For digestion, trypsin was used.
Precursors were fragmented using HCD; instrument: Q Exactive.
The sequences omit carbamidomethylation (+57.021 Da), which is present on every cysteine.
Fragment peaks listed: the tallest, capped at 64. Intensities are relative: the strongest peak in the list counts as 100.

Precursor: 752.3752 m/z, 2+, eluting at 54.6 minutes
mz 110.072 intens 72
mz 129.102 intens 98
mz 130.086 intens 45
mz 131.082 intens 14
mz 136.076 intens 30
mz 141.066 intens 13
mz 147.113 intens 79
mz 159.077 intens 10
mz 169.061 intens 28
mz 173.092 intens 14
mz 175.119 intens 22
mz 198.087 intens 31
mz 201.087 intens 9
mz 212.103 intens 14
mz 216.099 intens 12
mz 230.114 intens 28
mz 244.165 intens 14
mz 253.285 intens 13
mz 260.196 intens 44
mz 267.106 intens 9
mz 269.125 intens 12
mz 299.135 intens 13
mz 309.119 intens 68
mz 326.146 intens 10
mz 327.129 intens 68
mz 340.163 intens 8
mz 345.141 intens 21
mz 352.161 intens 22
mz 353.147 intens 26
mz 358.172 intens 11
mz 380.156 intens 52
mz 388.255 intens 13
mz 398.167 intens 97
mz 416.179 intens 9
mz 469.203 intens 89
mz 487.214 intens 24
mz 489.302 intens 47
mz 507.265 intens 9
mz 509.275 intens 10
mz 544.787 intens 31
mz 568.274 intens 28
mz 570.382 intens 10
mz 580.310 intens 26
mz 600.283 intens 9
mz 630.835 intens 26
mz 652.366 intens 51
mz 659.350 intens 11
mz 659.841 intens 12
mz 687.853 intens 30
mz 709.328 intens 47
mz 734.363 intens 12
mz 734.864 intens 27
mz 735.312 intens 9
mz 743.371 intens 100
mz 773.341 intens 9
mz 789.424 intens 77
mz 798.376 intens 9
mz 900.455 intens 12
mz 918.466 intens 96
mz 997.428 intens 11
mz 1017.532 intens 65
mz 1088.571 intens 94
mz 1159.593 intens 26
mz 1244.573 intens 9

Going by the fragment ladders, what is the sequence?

Precursor neutral mass is 1502.736 Da (m/z 752.3752, charge state 2+).

y ladder, starting at 19.018 for water plus a proton, read from the C-terminus:
y1 147.113: +128.095 = K
y2 260.196: +113.083 = L/I
y3 388.255: +128.059 = Q
y4 489.302: +101.047 = T
y5 652.366: +163.064 = Y
y6 789.424: +137.058 = H
y7 918.466: +129.042 = E
y8 1017.532: +99.066 = V
y9 1088.571: +71.039 = A
y10 1159.593: +71.022 = A
Subtracting the last y ion from MH+: 344.15 = a gap of unknown composition

b series, read from the N-terminus, beginning at a proton (1.007):
b ion 345.141: +344.134 = a gap of unknown composition
b ion 416.179: +71.038 = A
b ion 487.214: +71.035 = A

Putting the steps together: [344.134]AAVEHYTQLK. This is not a full sequence. L = Leu or Ile.

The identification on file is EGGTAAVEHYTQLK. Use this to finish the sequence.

EGGT weighs 344.133, for the gap of 344.134.
Calculated mass 1502.737 Da; observed 1502.736 Da.

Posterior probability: 0.99
Fragment matches:
743.371	p-H2O++
129.102	y1-H2O
398.167	b5-H2O
918.466	y7
1088.571	y9
469.203	b6-H2O
147.113	y1
789.424	y6
110.072	imm H
327.129	b4-H2O
1017.532	y8
652.366	y5
489.302	y4
130.086	y1-NH3
260.196	y2
544.787	y9++
687.853	y13++
136.076	imm Y
169.061	b2-H2O
568.274	b7-H2O
230.114	internal TQ
630.835	y11++
1159.593	y10
580.310	y10++
487.214	b6
345.141	b4
212.103	internal TQ-H2O
173.092	internal TA
388.255	y3
900.455	y7-H2O
216.099	a3
659.350	y12++
997.428	b10-H2O
159.077	a2
509.275	y8++
267.106	internal EH
416.179	b5